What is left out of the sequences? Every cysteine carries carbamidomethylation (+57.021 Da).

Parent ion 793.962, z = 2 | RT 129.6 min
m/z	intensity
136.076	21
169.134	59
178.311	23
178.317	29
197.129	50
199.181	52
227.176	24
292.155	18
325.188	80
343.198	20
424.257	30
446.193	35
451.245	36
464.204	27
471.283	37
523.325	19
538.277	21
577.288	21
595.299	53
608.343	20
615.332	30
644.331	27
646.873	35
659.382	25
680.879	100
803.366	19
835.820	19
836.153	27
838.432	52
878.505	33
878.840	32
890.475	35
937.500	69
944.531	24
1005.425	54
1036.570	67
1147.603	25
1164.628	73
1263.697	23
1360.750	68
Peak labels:
- 680.879: y12²⁺
- 325.188: PVQ internal
- 1164.628: y10
- 937.500: y8
- 1360.750: y12
- 1036.570: y9
- 169.134: PV-CO internal
- 199.181: a2
- 838.432: y7
- 197.129: PV internal
- 471.283: y4
- 424.257: PVQV internal
- 1147.603: y10-NH3
- 227.176: b2
- 1263.697: y11
- 608.343: y5
- 523.325: PVQVV internal
Assignment: LLPVQVVTEHPLEL - confident, 99%
Bond coverage: 8 of 13; Termini: one end was not made by the enzyme

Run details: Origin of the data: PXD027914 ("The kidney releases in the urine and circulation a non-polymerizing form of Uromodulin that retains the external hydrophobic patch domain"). The biological source of the sample is Homo sapiens. Conditions of this sample: method: Orbitrap Fusion Lumos, chymotrypsin digest, EThcD. For digestion, chymotrypsin was used. The fragments were produced by HCD.